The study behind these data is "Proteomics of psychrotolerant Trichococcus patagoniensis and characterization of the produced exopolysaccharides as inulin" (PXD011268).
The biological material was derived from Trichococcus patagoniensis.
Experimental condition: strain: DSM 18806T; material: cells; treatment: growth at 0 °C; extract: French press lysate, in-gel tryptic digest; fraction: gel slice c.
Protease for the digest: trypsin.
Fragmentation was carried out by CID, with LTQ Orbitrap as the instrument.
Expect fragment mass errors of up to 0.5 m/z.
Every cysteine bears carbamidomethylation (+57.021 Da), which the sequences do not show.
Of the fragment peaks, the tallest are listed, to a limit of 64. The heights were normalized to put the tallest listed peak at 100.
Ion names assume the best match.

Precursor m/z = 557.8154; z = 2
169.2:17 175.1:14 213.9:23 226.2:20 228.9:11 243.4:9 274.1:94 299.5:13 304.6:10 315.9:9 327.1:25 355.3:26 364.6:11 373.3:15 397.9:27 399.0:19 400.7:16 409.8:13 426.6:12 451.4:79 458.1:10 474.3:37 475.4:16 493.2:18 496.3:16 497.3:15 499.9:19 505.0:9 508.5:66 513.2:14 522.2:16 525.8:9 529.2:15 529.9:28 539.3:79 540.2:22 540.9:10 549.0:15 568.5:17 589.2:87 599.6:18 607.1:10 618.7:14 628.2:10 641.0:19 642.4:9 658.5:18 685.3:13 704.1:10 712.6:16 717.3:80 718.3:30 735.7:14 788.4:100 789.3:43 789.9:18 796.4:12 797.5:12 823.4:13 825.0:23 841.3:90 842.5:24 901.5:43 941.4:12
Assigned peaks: 175.1 is y1 | 213.9 is b2 | 274.1 is y2 | 327.1 is b3 | 451.4 is y8 2+ | 474.3 is y4 | 475.4 is y4 iso1 | 508.5 is y9 2+ | 549.0 is precursor-H2O 2+ | 589.2 is y5 | 717.3 is y6 | 718.3 is y6 iso1 | 788.4 is y7 | 789.3 is y7 iso1 | 823.4 is b8-H2O | 841.3 is b8 | 901.5 is y8
Top hit: VNIAKDAEVR
Chance of being right: 0.99
Chemical formula: C47H83N15O16; Calculated mass: 1113.6142 Da; Explained intensity: 52%